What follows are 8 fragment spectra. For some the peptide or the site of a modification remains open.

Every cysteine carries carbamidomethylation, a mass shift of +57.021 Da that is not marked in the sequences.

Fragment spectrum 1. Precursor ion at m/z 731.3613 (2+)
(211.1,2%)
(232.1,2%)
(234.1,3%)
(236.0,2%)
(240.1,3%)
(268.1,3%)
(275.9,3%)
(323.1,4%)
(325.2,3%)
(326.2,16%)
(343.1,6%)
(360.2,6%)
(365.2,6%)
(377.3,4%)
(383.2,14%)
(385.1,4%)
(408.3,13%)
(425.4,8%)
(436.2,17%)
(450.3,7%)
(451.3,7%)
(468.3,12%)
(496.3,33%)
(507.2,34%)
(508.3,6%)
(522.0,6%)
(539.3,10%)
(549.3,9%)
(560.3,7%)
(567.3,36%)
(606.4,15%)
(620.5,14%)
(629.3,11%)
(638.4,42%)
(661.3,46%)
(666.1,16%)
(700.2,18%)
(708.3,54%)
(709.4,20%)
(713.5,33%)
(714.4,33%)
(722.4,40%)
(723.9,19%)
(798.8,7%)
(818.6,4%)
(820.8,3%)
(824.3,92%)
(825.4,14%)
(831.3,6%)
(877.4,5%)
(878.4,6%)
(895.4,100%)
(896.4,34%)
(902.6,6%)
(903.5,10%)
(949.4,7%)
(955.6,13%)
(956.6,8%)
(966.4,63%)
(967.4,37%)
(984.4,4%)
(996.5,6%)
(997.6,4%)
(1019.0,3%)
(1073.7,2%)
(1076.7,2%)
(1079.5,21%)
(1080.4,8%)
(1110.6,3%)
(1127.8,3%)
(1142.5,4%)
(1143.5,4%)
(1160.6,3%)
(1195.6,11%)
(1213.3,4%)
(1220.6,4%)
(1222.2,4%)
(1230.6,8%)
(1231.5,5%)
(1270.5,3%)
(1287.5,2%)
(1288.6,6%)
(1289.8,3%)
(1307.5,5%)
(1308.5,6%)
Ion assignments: 232.1 y2 +GR, 360.2 y3 +Q, 507.2 y4 +M[+15.9949], 824.3 y6 +VW[+31.9898], 895.4 y7 +A, 966.4 y8 +A, 1079.5 y9 +L, 1307.5 y11 +LD, 268.1 b3 +GPL, 383.2 b4 +D, 496.3 b5 +L, 567.3 b6 +A, 638.4 b7 +A, 955.6 b9 +VW[+31.9898], 1230.6 b11 +M[+15.9949]Q, 1287.5 b12 +G, 343.1 y3-NH3, 708.3 y5-NH3, 877.4 y7-H2O, 878.4 y7-NH3, 949.4 y8-NH3, 365.2 b4-H2O, 549.3 b6-H2O, 1270.5 b12-NH3, 240.1 a3, 468.3 a5, 539.3 a6, 722.4 parent-H2O++, 508.3 y4 isotope, 709.4 y5-NH3 isotope, 825.4 y6 isotope, 896.4 y7 isotope, 956.6 b9 isotope, 967.4 y8 isotope, 1080.4 y9 isotope, 1231.5 b11 isotope
Plausible peptides:
  GPLDLAAVW[+31.9898]M[+15.9949]QGR	90%
Elemental formula: C63H100N18O20S; Precursor error: -0.1 ppm; Intensity explained: 64%; From protein: RecQ-mediated genome instability protein 2 (RMI2, Q96E14); Position in protein: 51-63

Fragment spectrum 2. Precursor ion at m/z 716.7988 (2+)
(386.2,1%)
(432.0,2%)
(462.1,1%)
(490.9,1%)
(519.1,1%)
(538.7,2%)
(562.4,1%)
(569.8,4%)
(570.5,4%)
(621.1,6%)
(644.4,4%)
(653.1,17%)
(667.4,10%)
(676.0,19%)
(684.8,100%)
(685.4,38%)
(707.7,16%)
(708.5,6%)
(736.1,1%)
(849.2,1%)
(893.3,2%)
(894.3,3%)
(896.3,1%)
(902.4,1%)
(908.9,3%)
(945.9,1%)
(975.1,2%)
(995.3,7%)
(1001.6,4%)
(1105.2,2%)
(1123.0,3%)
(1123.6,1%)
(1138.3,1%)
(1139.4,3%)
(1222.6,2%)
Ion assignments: 653.1 y5, 569.8 y9++, 908.9 b7, 1105.2 b9-H2O, 707.7 parent-H2O++
Plausible peptides:
  M[+31.9898]MHSNM[+15.9949]ETLYK	55%
  MM[+31.9898]HSNM[+15.9949]ETLYK	35%
The fragments leave the site open.
From protein: Protein diaphanous homolog 1 (DIAPH1, O60610); Position in protein: 1106-1116

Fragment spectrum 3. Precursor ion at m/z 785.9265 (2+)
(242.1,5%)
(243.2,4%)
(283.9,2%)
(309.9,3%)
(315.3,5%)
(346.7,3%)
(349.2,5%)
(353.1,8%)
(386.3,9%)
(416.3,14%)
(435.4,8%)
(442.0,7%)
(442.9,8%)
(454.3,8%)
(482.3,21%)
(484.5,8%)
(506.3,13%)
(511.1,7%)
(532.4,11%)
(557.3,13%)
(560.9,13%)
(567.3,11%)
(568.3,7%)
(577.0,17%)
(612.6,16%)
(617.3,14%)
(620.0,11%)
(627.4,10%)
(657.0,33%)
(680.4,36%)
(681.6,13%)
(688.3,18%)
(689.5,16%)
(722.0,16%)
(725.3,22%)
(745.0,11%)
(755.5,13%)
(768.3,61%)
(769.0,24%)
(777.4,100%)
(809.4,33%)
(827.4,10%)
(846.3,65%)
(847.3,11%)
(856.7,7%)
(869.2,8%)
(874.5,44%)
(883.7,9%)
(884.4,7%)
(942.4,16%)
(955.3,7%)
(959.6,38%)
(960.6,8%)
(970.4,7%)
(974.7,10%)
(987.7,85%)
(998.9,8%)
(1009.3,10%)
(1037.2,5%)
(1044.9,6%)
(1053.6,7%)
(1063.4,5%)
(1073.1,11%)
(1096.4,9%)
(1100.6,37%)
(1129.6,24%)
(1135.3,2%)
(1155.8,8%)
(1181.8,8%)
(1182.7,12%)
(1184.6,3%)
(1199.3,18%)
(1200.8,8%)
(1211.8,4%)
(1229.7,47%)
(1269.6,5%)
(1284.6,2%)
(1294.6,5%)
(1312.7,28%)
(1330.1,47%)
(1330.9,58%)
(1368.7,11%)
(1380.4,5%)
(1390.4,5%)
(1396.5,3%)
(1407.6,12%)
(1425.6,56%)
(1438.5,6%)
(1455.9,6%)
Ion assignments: 416.3 y3 +LQR, 688.3 y5 +E[+14.0157]E, 846.3 y7 +SA, 959.6 y8 +L, 1129.6 y10 +GI, 1200.8 y11 +A, 242.1 b2 +LQ, 442.0 b4 +EA, 612.6 b6 +GI, 725.3 b7 +L, 883.7 b9 +SA, 1155.8 b11 +E[+14.0157]E, 942.4 y8-NH3, 1182.7 y11-H2O, 1312.7 y12-NH3, 353.1 b3-H2O, 482.3 b5-NH3, 1368.7 a13, 777.4 parent-H2O++, 847.3 y7 isotope, 960.6 y8 isotope
Plausible peptides:
  LQEAGILSAE[+14.0157]ELQR	55%
  LQEAGILSAEE[+14.0157]LQR	30%
The fragments leave the site open.
From protein: Plectin (PLEC, Q15149); Position in protein: 2795-2808

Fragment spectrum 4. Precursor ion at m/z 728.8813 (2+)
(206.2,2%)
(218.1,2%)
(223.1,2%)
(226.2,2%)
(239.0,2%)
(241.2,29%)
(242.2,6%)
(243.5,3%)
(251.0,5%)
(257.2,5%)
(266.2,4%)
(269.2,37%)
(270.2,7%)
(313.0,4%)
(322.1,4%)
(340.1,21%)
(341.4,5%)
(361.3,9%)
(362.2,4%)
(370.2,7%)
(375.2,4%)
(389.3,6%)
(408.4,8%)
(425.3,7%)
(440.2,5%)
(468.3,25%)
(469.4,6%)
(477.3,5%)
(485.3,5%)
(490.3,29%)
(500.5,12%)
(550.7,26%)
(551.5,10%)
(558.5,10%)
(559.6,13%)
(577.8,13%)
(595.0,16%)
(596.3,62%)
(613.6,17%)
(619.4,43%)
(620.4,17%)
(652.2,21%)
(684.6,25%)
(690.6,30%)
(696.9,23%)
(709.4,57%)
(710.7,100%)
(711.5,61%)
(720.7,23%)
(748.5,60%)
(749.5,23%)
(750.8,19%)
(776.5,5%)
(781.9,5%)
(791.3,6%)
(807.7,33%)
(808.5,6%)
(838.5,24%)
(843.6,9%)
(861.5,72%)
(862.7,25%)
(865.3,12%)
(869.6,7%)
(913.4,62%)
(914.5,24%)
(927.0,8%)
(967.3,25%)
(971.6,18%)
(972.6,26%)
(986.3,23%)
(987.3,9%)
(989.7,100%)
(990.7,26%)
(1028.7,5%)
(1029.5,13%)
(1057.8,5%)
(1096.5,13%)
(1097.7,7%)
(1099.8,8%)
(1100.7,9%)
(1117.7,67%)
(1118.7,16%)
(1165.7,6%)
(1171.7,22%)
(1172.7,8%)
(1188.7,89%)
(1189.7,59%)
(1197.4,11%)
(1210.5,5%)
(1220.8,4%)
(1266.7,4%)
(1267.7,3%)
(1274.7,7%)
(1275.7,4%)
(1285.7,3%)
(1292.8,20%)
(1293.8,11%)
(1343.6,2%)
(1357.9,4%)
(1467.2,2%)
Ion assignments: 361.3 y3 +TIK, 490.3 y4 +E, 619.4 y5 +E, 748.5 y6 +E, 861.5 y7 +I, 989.7 y8 +Q, 1117.7 y9 +Q, 559.6 y9++, 1188.7 y10 +A, 595.0 y10++, 269.2 b2 +[+26.0157]-EL, 468.3 b4 +AQ, 596.3 b5 +Q, 709.4 b6 +I, 838.5 b7 +E, 1096.5 b9 +EE, 971.6 y8-H2O, 972.6 y8-NH3, 1100.7 y9-NH3, 1171.7 y10-NH3, 322.1 b3-H2O, 1292.8 b11-H2O, 241.2 a2, 440.2 a4, 469.4 b4 isotope, 620.4 y5 isotope, 749.5 y6 isotope, 862.7 y7 isotope, 990.7 y8 isotope, 1097.7 b9 isotope, 1118.7 y9 isotope, 1172.7 y10-NH3 isotope, 1189.7 y10 isotope, 1293.8 b11-H2O isotope
Plausible peptides:
  [+26.0157]-ELAQQIEEETIK	90%
Precursor error: +1.6 ppm; Intensity explained: 56%; From protein: Probable ATP-dependent RNA helicase DDX23 (DDX23, Q9BUQ8); Position in protein: 479-490

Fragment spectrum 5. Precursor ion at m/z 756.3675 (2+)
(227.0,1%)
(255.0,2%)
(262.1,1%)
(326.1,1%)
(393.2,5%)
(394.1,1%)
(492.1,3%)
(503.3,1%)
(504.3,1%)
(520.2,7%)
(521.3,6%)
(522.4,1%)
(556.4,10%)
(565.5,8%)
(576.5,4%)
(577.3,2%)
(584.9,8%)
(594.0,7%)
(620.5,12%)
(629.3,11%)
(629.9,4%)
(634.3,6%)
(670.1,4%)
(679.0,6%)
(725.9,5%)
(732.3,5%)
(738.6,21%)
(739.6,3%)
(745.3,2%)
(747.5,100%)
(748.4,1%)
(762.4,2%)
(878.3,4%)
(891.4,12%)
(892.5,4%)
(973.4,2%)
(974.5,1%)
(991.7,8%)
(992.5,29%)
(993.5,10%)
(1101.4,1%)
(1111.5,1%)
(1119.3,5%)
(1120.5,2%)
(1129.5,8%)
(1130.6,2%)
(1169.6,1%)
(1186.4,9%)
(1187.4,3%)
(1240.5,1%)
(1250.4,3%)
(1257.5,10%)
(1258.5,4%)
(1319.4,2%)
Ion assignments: 393.2 y3 +MSR, 634.3 y5 +LQ, 891.4 y7 +EQ, 992.5 y8 +T, 1129.5 y9 +H, 565.5 y9++, 1186.4 y10 +G, 594.0 y10++, 1257.5 y11 +A, 629.3 y11++, 679.0 y12++ +V, 326.1 b3 +[+26.0157]-EVA, 520.2 b5 +GH, 878.3 b8 +TEQ, 745.3 y6-NH3, 1111.5 y9-H2O, 556.4 y9-H2O++, 584.9 y10-H2O++, 620.5 y11-H2O++, 732.3 b7-H2O, 973.4 b9-H2O, 492.1 a5, 747.5 parent-H2O++, 394.1 y3 isotope, 892.5 y7 isotope, 993.5 y8 isotope, 1130.6 y9 isotope, 1187.4 y10 isotope, 1258.5 y11 isotope
Plausible peptides:
  [+26.0157]-EVAGHTEQLQMSR	85%
  other	15%
Precursor error: +0.4 ppm; Intensity explained: 77%; From protein: Keratin, type I cytoskeletal 19 (KRT19, P08727); Position in protein: 281-293

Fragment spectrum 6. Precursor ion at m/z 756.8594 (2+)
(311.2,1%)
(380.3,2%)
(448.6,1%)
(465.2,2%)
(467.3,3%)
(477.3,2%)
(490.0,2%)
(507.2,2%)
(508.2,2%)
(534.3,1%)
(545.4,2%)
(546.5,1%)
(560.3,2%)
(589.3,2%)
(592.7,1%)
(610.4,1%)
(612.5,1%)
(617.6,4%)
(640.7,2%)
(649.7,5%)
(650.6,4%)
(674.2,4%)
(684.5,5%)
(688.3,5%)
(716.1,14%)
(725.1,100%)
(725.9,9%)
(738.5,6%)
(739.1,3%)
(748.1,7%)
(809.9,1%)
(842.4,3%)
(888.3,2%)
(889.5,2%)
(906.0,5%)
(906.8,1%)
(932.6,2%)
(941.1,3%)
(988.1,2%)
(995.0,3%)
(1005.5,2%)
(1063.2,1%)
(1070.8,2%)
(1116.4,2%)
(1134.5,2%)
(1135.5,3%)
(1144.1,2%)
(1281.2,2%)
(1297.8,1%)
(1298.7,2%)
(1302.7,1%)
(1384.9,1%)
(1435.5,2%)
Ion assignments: 545.4 y4, 688.3 y5 +E[+14.0157], 1005.5 y8 +VM[+15.9949]A
Plausible peptides:
  SQYEVM[+15.9949]AE[+14.0157]QNRK	40%
  other	60%

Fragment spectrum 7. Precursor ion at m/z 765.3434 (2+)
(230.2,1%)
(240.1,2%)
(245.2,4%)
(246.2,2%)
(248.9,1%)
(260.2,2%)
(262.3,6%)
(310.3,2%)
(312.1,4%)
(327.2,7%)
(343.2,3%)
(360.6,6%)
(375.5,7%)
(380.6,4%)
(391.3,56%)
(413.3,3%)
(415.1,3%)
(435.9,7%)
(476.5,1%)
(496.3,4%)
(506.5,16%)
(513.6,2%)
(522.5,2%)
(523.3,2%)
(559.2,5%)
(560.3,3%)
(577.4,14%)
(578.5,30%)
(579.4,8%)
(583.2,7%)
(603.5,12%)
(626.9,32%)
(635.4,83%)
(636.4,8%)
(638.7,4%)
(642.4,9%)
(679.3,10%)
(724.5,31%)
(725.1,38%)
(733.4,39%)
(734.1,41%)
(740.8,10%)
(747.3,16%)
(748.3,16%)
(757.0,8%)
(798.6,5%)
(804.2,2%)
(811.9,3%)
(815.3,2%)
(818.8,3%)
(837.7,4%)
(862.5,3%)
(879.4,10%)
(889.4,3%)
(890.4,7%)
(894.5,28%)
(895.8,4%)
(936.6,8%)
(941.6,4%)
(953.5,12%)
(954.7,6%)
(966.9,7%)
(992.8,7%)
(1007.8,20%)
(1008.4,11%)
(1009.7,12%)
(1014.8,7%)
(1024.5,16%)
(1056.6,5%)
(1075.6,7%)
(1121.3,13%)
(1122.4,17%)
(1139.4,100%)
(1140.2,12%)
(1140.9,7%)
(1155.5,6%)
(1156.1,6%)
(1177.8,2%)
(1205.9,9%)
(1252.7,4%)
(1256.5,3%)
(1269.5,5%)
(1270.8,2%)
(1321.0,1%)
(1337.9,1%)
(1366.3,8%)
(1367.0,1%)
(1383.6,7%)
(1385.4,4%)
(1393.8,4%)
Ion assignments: 724.5 y6, 894.5 y8 +GL, 1008.4 y9 +N, 578.5 y10++ +M[+15.9949], 1269.5 y11 +N, 635.4 y11++, 1383.6 b12, 260.2 y2-H2O, 941.6 a8
Plausible peptides:
  FINM[+15.9949]NGLM[+31.9898]ADPMK	85%
  other	15%
Elemental formula: C64H104N16O21S3; Precursor error: -0.1 ppm; Intensity explained: 20%; From protein: Nuclear receptor corepressor 2 (NCOR2, Q9Y618); Position in protein: 409-421

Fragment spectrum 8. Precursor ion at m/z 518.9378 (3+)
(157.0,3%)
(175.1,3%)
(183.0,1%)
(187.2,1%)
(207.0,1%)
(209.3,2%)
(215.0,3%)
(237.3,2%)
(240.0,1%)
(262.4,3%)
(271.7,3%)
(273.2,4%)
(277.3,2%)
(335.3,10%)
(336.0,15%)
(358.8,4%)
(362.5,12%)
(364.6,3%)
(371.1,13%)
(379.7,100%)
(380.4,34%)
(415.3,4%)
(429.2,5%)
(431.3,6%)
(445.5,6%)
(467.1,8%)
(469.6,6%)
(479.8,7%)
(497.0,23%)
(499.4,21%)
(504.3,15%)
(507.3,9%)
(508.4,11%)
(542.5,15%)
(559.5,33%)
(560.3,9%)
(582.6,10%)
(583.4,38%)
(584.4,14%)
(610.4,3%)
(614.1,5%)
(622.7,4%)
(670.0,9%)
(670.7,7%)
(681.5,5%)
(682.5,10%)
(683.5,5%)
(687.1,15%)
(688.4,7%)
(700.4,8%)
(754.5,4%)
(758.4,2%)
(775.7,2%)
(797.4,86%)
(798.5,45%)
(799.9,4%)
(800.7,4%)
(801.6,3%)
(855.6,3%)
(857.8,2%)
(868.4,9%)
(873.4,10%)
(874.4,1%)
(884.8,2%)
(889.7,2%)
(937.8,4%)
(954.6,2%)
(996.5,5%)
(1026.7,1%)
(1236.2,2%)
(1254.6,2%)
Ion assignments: 175.1 y1 +R, 431.3 y3 +QK, 559.5 y4 +Q, 758.4 y6 +AQ, 379.7 y6++, 873.4 y7 +D, 687.1 y12++, 583.4 b5, 682.5 b6 +V, 797.4 b7 +D, 868.4 b8 +A, 996.5 b9 +Q, 542.5 y4-NH3, 855.6 y7-H2O, 560.3 y4 isotope, 584.4 b5 isotope, 683.5 b6 isotope, 798.5 b7 isotope, 874.4 y7 isotope
Plausible peptides:
  [+26.0157]-REEAAVDAQQQKR	70%
  other	30%

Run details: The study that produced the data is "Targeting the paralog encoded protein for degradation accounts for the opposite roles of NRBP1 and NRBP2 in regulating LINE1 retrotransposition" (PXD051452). The sample was obtained from Homo sapiens. The enzyme used for digestion was trypsin. Low-resolution MS/MS; allow 0.5 m/z on fragment masses.